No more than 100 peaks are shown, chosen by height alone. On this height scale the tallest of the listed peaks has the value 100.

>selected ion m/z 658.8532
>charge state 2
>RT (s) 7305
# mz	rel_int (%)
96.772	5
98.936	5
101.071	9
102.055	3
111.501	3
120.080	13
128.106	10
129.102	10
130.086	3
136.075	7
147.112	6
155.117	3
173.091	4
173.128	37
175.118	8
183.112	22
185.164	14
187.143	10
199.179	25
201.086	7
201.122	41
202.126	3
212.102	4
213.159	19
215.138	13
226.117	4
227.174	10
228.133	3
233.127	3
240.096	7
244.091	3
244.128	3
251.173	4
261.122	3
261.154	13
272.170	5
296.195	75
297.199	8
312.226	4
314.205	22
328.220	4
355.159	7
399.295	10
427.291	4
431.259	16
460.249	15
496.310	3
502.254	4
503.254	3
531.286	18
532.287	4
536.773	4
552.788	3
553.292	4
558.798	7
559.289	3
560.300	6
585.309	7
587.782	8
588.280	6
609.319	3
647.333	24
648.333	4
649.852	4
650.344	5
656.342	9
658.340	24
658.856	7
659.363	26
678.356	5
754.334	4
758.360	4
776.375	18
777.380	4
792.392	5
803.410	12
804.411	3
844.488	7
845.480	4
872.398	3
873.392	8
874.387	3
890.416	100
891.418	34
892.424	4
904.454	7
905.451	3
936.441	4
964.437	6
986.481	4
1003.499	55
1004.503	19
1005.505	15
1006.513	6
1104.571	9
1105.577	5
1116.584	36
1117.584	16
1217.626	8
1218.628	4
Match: unknown

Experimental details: Digested with trypsin. Mass spectrometer Q Exactive, fragmentation HCD.